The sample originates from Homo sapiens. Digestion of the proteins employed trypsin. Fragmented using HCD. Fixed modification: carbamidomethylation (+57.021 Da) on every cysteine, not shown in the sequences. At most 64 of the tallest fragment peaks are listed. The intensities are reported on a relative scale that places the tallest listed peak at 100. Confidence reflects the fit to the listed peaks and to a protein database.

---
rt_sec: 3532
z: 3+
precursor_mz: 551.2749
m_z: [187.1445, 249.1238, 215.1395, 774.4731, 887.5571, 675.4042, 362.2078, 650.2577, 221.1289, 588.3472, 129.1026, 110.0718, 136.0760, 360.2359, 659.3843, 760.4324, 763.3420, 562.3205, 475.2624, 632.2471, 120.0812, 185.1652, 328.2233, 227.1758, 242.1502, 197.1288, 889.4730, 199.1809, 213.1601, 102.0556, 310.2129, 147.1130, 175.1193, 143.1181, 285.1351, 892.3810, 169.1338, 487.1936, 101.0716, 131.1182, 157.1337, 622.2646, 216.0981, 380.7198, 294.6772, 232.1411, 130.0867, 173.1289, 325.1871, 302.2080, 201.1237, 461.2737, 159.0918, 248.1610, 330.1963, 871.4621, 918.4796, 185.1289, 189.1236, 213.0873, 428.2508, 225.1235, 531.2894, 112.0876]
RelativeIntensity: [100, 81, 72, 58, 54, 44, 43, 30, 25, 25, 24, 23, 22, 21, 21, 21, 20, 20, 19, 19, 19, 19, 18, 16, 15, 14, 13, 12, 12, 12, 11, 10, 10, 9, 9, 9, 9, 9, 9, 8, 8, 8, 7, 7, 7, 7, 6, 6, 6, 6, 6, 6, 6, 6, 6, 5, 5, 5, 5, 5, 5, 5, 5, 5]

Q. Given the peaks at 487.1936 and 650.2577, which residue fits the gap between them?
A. gap=163.0641; residue=tyrosine (Y); residue mass=163.0633

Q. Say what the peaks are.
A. 147.1130: y1, 360.2359: y3, 475.2624: y4, 588.3472: y5, 294.6772: y5 2+, 659.3843: y6, 330.1963: y6 2+, 760.4324: y7, 380.7198: y7 2+, 889.4730: y8, 285.1351: b2, 487.1936: b4, 650.2577: b5, 763.3420: b6, 892.3810: b7, 129.1026: y1-H2O, 130.0867: y1-NH3, 871.4621: y8-H2O, 632.2471: b5-H2O, 622.2646: a5, 102.0556: imm. E, 110.0718: imm. H, 112.0876: imm. R-NH3, 120.0812: imm. F, 136.0760: imm. Y

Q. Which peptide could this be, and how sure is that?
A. HFDSYIETALDGRK
Estimated confidence: 0.99
Looks chimeric with: TLIVLTNVTK, charge 2, m/z 551.35; its peaks: 215.1395: b2, 248.1610: y2, 328.2233: b3, 461.2737: y4, 562.3205: y5, 675.4042: y6, 774.4731: y7, 887.5571: y8